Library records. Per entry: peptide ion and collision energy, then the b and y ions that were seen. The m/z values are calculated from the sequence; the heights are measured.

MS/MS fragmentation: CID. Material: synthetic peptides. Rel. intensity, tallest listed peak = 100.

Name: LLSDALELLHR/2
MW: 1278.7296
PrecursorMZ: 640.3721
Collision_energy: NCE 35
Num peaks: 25
227.175 9 b2
312.178 25 y2
314.207 4 b3
334.198 1 y5++
390.740 2 y6++
425.262 31 y3
426.259 13 y7++
429.234 7 b4
483.772 9 y8++
500.271 12 b5
527.288 100 y9++
538.346 40 y4
553.316 1 b10++
583.830 29 y10++
613.356 7 b6
667.389 58 y5
742.398 14 b7
780.473 48 y6
851.510 29 y7
855.482 14 b8
966.537 17 y8
968.566 9 b9
1053.569 76 y9
1105.625 17 b10
1166.653 1 y10

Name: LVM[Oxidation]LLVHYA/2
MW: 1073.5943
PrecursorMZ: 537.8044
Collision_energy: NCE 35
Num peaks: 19
213.160 30 b2
253.118 21 y2
358.211 1 y6++
360.195 31 b3
390.177 69 y3
411.749 13 b7++
431.728 80 y7++
473.279 26 b4
481.262 13 y8++
489.246 86 y4
493.281 55 b8++
586.363 54 b5
602.330 42 y5
685.432 41 b6
715.414 39 y6
822.491 35 b7
862.449 100 y7
961.518 2 y8
985.554 1 b8

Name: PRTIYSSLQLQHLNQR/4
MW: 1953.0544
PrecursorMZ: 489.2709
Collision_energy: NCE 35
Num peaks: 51
152.092 1 y2++
175.119 1 y1
178.108 1 b3++
209.114 1 y3++
223.126 1 y5+++
234.650 4 b4++
254.161 2 b2
265.812 1 y6+++
303.178 3 y2
303.507 3 y7+++
316.182 16 b5++
334.185 6 y5++
346.193 10 y8+++
355.209 4 b3
359.698 9 b6++
383.888 15 y9+++
398.215 9 y6++
403.214 7 b7++
412.898 10 y10+++
417.220 5 y3
441.909 30 y11+++
454.757 26 y7++
459.756 8 b8++
468.293 28 b4
475.593 4 b12+++
513.288 1 b13+++
518.786 100 y8++
523.785 7 b9++
530.305 5 y4
551.302 2 b14+++
567.641 1 y14+++
575.328 50 y9++
580.327 7 b10++
618.844 61 y10++
619.674 15 y15+++
631.356 15 b5
644.356 10 b11++
662.360 76 y11++
667.363 4 y5
712.886 1 b12++
718.388 9 b6
743.892 13 y12++
769.428 1 b13++
795.422 1 y6
800.434 1 y13++
805.420 10 b7
890.479 1 b15++
908.506 1 y7
918.504 2 b8
1046.563 1 b9
1159.647 1 b10

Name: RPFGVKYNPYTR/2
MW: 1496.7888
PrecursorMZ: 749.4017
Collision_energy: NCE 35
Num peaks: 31
254.161 10 b2
276.167 6 y2
343.211 2 b6++
401.230 11 b3
407.198 4 y6++
424.742 3 b7++
439.230 2 y3
458.251 17 b4
471.246 5 y7++
481.764 1 b8++
530.290 7 b9++
536.283 39 y4
549.291 9 y9++
557.319 19 b5
611.822 15 b10++
622.825 14 y10++
650.326 21 y5
662.346 17 b11++
671.351 80 y11++
685.414 43 b6
813.389 29 y6
848.478 17 b7
941.484 25 y7
962.521 54 b8
1040.552 12 y8
1059.573 2 b9
1097.574 21 y9
1222.637 10 b10
1244.642 25 y10
1323.684 26 b11
1341.695 100 y11

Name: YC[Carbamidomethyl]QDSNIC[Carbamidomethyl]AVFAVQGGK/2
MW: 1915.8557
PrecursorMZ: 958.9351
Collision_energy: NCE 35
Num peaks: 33
324.101 4 b2
389.214 12 y4
452.160 5 b3
488.283 21 y5
559.320 27 y6
567.187 13 b4
575.308 6 y11++
632.329 2 y12++
654.219 7 b5
706.388 85 y7
733.359 7 y14++
768.262 13 b6
797.388 7 y15++
805.457 21 y8
876.494 32 y9
877.403 8 y16++
881.346 34 b7
1036.524 100 y10
1041.376 8 b8
1112.414 4 b9
1149.609 25 y11
1211.482 31 b10
1263.651 20 y12
1350.683 23 y13
1358.550 20 b11
1429.588 20 b12
1465.710 18 y14
1528.656 23 b13
1593.769 8 y15
1656.714 8 b14
1713.736 2 b15
1753.800 1 y16
1770.757 5 b16

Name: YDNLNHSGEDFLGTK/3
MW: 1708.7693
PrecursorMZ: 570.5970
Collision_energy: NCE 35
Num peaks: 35
209.637 1 y4++
248.160 3 y2
279.098 61 b2
283.171 1 y5++
305.182 15 y3
340.684 2 y6++
379.167 9 b6++
393.140 17 b3
405.206 6 y7++
418.266 15 y4
422.683 9 b7++
433.716 2 y8++
451.194 6 b8++
477.232 8 y9++
506.225 15 b4
515.715 17 b9++
545.762 23 y10++
565.334 29 y5
602.783 100 y11++
620.267 5 b5
646.763 5 b11++
659.325 68 y12++
680.361 35 y6
703.305 3 b12++
757.326 10 b6
809.404 9 y7
844.358 1 b7
866.425 28 y8
901.380 1 b8
953.457 19 y9
1030.422 1 b9
1090.516 2 y10
1145.449 1 b10
1204.559 1 y11
1292.518 1 b11

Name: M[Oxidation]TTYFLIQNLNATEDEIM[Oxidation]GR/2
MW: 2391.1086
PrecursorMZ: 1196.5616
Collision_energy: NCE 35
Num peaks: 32
350.138 1 b3
379.176 3 y3
492.260 5 y4
576.253 3 y10++
621.302 9 y5
660.270 3 b5
736.329 27 y6
773.354 9 b6
810.388 2 y14++
865.372 29 y7
886.438 35 b7
940.465 12 y16++
966.420 51 y8
1014.496 19 b8
1037.457 34 y9
1072.520 12 y18++
1123.044 5 y19++
1128.539 20 b9
1151.500 91 y10
1241.623 43 b10
1264.584 26 y11
1355.666 10 b11
1378.627 55 y12
1426.703 27 b12
1506.685 100 y13
1527.751 10 b13
1619.769 37 y14
1656.794 8 b14
1732.853 16 y15
1771.821 6 b15
1879.922 13 y16
1900.863 12 b16

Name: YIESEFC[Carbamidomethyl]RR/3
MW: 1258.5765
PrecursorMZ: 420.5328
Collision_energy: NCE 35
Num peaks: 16
166.114 1 y2++
175.119 1 y1
246.129 1 y3++
277.155 14 b2
319.663 2 y4++
331.220 1 y2
384.185 1 y5++
406.197 2 b3
427.701 5 y6++
491.251 1 y3
492.222 100 y7++
493.229 34 b4
543.240 1 b8++
548.764 9 y8++
622.272 1 b5
638.319 1 y4

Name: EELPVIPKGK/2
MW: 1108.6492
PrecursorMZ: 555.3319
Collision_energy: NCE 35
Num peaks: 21
204.134 2 y2
259.092 23 b2
321.221 1 y6++
332.229 3 y3
369.747 24 y7++
372.177 16 b3
426.289 16 y8++
429.282 45 y4
469.229 4 b4
482.279 5 b9++
490.811 8 y9++
542.366 11 y5
568.298 4 b5
641.434 5 y6
681.382 15 b6
738.487 100 y7
778.435 2 b7
851.571 10 y8
906.529 2 b8
963.551 5 b9
980.614 2 y9

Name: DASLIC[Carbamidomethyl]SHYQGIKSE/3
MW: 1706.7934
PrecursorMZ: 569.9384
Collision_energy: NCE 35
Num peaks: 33
182.097 1 y3++
187.071 5 b2
235.092 2 y2
267.150 1 y5++
274.103 5 b3
331.179 1 y6++
363.187 3 y3
387.187 9 b4
412.711 6 y7++
476.271 2 y4
481.241 7 y8++
500.271 12 b5
524.757 10 y9++
533.293 10 y5
588.261 5 b10++
604.772 49 y10++
616.772 3 b11++
660.302 5 b6
661.314 100 y11++
661.352 100 y6
673.314 6 b12++
717.856 22 y12++
737.361 2 b13++
747.334 6 b7
761.372 66 y13++
780.877 61 b14++
796.891 2 y14++
824.415 2 y7
884.393 2 b8
961.474 1 y8
1047.456 1 b9
1048.506 1 y9
1208.536 1 y10

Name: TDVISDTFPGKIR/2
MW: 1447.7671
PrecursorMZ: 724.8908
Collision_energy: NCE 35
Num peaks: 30
217.082 4 b2
288.203 15 y2
316.150 25 b3
359.224 24 y6++
409.748 2 y7++
416.298 3 y3
429.234 10 b4
467.261 2 y8++
473.319 7 y4
510.777 15 y9++
516.266 4 b5
567.319 40 y10++
570.372 73 y5
581.293 1 b11++
616.854 72 y11++
631.293 10 b6
674.367 4 y12++
717.441 26 y6
732.341 3 b7
818.488 45 y7
879.409 10 b8
933.515 30 y8
976.462 2 b9
1020.547 100 y9
1033.484 1 b10
1133.631 21 y10
1161.579 14 b11
1232.700 1 y11
1274.663 22 b12
1347.727 1 y12